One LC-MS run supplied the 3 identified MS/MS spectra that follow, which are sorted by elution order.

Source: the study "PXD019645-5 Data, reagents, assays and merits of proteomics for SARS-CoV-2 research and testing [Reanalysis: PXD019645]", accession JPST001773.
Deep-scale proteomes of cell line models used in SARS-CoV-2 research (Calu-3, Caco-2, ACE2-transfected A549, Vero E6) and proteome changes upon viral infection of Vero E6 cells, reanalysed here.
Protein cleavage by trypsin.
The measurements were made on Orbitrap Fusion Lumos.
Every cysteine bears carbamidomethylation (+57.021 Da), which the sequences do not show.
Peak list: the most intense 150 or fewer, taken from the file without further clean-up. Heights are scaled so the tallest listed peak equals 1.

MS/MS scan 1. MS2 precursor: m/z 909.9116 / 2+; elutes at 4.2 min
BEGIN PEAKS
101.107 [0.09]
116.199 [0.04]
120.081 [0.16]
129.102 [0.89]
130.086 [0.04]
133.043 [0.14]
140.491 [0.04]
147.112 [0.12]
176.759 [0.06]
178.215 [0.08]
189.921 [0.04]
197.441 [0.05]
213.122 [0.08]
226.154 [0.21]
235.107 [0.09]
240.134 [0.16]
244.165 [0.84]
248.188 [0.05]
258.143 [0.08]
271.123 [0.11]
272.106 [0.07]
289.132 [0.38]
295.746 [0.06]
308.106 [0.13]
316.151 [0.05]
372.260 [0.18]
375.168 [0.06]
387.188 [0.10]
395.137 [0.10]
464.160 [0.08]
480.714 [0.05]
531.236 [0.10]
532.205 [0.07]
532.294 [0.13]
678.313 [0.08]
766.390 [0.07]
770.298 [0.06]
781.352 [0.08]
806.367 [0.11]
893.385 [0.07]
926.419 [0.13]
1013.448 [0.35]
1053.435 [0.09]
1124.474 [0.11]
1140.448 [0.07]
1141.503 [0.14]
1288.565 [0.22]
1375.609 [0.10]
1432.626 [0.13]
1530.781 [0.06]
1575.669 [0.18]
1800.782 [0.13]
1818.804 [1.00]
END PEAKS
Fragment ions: 147.112 [y1 +K]; 244.165 [y2 +P]; 372.260 [y3 +K]; 532.294 [y4 +C]; 766.390 [y6 +SF]; 926.419 [y7 +C]; 1013.448 [y8 +S]; 1141.503 [y9 +Q]; 1288.565 [y10 +F]; 1375.609 [y11 +S]; 1432.626 [y12 +G]; 781.352 [y13(2+) +E]; 258.143 [b2 +KE]; 387.188 [b3 +E]; 531.236 [b5 +GS]; 678.313 [b6 +F]; 806.367 [b7 +Q]; 893.385 [b8 +S]; 1053.435 [b9 +C]; 1140.448 [b10 +S]; 1575.669 [b13 +FCK]; 129.102 [y1-H2O]; 130.086 [y1-NH3]; 226.154 [y2-H2O]; 1124.474 [y9-NH3]; 240.134 [b2-H2O]; 101.107 [a1]; 1818.804 [precursor]; 235.107 [int. SF]; 289.132 [int. CK]; 308.106 [int. FC]; 395.137 [int. CSF]; 120.081 [immonium F]; 133.043 [immonium C(cam)]
Possible peptides: {"KEEGSFQSCSFCKPK": "99%"}
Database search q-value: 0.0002 | Order not shown by the fragments: K1-E2

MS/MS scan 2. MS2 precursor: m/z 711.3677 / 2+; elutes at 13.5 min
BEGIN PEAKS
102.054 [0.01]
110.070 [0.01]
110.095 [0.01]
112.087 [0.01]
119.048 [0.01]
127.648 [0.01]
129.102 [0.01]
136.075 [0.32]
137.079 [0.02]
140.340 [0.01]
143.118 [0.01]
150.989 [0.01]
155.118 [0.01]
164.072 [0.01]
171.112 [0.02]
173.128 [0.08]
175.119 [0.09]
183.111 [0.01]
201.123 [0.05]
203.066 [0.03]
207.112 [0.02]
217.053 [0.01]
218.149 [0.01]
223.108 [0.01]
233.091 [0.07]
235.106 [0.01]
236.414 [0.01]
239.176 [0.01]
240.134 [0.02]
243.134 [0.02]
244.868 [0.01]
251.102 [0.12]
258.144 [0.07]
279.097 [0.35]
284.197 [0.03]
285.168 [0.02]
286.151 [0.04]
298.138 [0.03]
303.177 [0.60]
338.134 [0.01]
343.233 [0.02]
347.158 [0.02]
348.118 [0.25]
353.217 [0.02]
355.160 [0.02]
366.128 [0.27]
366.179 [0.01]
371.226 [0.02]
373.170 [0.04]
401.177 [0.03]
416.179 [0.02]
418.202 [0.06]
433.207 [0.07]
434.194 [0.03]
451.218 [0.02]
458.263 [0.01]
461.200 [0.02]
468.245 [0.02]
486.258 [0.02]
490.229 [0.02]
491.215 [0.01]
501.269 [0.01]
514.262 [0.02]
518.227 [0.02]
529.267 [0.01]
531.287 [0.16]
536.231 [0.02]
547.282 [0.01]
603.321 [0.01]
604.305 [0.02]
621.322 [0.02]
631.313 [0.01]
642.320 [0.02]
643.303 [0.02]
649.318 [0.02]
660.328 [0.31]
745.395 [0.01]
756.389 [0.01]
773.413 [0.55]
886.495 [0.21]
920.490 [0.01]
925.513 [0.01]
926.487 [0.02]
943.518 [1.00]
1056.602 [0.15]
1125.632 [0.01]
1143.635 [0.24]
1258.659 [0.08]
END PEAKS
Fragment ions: 175.119 [y1 +R]; 303.177 [y2 +Q]; 418.202 [y3 +D]; 531.287 [y4 +L]; 660.328 [y5 +E]; 773.413 [y6 +L]; 886.495 [y7 +L]; 943.518 [y8 +G]; 1056.602 [y9 +L]; 1143.635 [y10 +S]; 1258.659 [y11 +D]; 279.097 [b2 +YD]; 366.128 [b3 +S]; 536.231 [b5 +LG]; 649.318 [b6 +L]; 285.168 [y2-H2O]; 286.151 [y2-NH3]; 401.177 [y3-NH3]; 514.262 [y4-NH3]; 642.320 [y5-H2O]; 643.303 [y5-NH3]; 756.389 [y6-NH3]; 925.513 [y8-H2O]; 926.487 [y8-NH3]; 1125.632 [y10-H2O]; 621.322 [y11-NH3(2+)]; 348.118 [b3-H2O]; 461.200 [b4-H2O]; 518.227 [b5-H2O]; 631.313 [b6-H2O]; 251.102 [a2]; 338.134 [a3]; 143.118 [int. LG-CO]; 171.112 [int. LG]; 173.128 [int. SL-CO]; 183.111 [int. SL-H2O]; 201.123 [int. SL]; 203.066 [int. DS]; 240.134 [int. SLG-H2O]; 243.134 [int. LE]; 258.144 [int. SLG]; 284.197 [int. LGL]; 371.226 [int. SLGL]; 373.170 [int. DSLG]; 102.054 [immonium E]; 112.087 [immonium R-NH3]; 136.075 [immonium Y]; 137.079 [immonium Y isotope]
Possible peptides: {"YDSLGLLELDQR": "99%"}
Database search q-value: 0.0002 | Order not shown by the fragments: none

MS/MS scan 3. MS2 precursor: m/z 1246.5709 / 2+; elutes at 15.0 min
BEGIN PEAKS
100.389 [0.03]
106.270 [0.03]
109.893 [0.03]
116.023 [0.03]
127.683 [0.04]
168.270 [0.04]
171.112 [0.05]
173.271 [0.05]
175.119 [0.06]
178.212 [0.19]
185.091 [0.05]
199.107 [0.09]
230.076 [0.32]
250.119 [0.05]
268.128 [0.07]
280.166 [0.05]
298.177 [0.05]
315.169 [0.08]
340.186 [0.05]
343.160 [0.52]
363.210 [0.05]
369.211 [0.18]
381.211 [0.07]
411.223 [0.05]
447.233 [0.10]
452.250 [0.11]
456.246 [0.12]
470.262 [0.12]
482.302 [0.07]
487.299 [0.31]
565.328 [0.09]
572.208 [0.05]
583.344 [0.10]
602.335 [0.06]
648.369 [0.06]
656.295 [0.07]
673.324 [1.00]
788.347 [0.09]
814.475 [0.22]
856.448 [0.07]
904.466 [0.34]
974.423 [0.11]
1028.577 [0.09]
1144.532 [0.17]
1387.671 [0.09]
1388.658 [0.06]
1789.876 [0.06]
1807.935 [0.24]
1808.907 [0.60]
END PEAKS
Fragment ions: 175.119 [y1 +R]; 447.233 [y4 +SGQ]; 673.324 [y6 +PE]; 788.347 [y7 +D]; 974.423 [y8 +W]; 1144.532 [y10 +GL]; 1387.671 [y13 +GSV]; 230.076 [b2 +DN]; 343.160 [b3 +L]; 456.246 [b4 +L]; 656.295 [y6-NH3]; 315.169 [a3]; 171.112 [int. GL]
Possible peptides: {"DNLLISCSSDGSVGLWDPESGQR": "90%"}
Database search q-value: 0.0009 | Order not shown by the fragments: D1-N2, I5-D10, G11-V13, G14-L15, P18-E19, S20-Q22